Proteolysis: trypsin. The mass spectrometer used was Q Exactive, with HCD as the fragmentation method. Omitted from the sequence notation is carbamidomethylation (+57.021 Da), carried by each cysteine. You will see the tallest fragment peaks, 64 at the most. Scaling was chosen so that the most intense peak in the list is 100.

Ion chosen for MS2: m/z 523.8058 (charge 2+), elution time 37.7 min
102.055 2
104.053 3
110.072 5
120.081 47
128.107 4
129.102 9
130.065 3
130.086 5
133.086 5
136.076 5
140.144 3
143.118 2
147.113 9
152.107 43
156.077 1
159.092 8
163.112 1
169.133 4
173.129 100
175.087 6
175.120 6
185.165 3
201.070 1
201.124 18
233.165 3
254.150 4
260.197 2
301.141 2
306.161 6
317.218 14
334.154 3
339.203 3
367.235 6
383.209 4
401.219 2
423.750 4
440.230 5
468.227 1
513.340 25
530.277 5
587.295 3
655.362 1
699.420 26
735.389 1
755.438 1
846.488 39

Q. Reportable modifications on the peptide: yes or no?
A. Yes, the peptide is modified: crotonylation on K5.

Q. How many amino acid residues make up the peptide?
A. 8 residues.

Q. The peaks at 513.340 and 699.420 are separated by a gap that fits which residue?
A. The gap is 186.080, which matches tryptophan (W), residue mass 186.079.

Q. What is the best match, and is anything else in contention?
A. {"SLFWK[Crotonyl]GLK": "highly likely, 90%"}

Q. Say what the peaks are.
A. a2 (173.13), immonium F (120.08), y6 (846.49), y5 (699.42), y4 (513.34), b2 (201.12), y3 (317.22), y1 (147.11), y1-H2O (129.10), immonium W (159.09), int. K[Crotonyl]GL (367.24), int. FW-CO (306.16), int. FWK[Crotonyl] (530.28), y1-NH3 (130.09), int. WK[Crotonyl]G (440.23), int. WK[Crotonyl] (383.21), y6++ (423.75), int. K[Crotonyl]G (254.15), int. FWK[Crotonyl]G (587.30), int. FW (334.15), y2 (260.20)

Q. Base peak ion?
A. m/z: 173.129 | Ion: a2 | Description: the first 2 residues (SL), charge 1+, minus CO

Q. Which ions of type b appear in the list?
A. b2.

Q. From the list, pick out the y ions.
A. y1, y2, y3, y4, y5 and y6.

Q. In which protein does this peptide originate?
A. Superoxide dismutase [Mn] (sodA, P66828), residues 83 to 90.